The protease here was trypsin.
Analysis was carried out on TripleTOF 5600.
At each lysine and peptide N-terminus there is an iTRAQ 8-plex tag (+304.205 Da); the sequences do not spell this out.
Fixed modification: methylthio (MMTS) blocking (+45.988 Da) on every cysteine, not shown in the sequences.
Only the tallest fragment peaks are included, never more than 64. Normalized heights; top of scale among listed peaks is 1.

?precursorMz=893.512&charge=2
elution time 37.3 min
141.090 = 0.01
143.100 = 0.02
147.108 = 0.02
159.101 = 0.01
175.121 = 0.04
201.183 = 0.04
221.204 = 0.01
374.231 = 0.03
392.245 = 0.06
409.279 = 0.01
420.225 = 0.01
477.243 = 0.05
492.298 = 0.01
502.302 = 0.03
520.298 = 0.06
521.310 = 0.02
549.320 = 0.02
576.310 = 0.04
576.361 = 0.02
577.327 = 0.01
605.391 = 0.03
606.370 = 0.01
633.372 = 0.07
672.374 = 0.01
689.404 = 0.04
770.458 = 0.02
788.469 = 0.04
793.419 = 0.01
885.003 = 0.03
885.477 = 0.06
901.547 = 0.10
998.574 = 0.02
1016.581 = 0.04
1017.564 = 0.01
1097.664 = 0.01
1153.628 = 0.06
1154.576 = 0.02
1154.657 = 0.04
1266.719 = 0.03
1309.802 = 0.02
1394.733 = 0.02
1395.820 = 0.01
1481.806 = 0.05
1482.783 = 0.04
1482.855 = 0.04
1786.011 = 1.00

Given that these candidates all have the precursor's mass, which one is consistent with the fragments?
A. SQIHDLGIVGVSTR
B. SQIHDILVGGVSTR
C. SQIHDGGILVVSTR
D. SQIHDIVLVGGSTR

SQIHDIVLVGGSTR, candidate D. Count the b and y ions that match: 12 for A, 13 for B, 10 for C and 18 for D.

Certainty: 0.99
Annotated peaks: 175.121 is y1, 392.245 is b1, 420.225 is y4, 477.243 is y5, 502.302 is b2-H2O, 520.298 is b2, 549.320 is b7^2, 576.310 is y6, 577.327 is y11^2, 605.391 is a3, 672.374 is y7-NH3, 689.404 is y7, 770.458 is b4, 788.469 is y8, 885.003 is prec-NH3^2, 885.477 is b5, 901.547 is y9, 998.574 is b6, 1016.581 is y10, 1153.628 is y11, 1266.719 is y12, 1309.802 is b9